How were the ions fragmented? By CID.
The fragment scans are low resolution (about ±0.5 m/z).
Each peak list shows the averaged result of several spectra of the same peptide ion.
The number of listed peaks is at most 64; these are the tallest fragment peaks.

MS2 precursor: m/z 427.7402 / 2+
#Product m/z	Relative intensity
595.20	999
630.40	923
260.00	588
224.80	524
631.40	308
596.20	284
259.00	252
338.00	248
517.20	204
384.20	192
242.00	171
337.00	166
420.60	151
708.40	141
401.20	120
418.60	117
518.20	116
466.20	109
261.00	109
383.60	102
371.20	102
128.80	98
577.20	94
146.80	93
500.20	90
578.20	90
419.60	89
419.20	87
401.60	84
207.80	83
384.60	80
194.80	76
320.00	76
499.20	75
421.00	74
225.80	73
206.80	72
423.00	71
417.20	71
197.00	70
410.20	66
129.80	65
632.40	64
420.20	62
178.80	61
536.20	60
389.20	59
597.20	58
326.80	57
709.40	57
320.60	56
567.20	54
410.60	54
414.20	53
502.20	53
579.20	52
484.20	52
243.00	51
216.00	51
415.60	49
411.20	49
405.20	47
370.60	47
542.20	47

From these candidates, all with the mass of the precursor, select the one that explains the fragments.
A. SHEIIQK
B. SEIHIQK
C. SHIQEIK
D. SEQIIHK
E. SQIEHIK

C fits best. Looking at matched b and y ions, we get 5 for A, 4 for B, 12 for C, 4 for D and 7 for E.

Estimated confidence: 99%
Interpreted peaks:
146.80	y_1
260.00	y_2
389.20	y_3
517.20	y_4
259.00	y_4^2
630.40	y_5
384.20	y_6^2
224.80	b_2
338.00	b_3
466.20	b_4
595.20	b_5
708.40	b_6
242.00	y_2-H2O
371.20	y_3-H2O
499.20	y_4-H2O
500.20	y_4-NH3
320.00	b_3-H2O
577.20	b_5-H2O
197.00	a_2
418.60	p-H2O^2
596.20	b_5 13C
631.40	y_5 13C
709.40	b_6 13C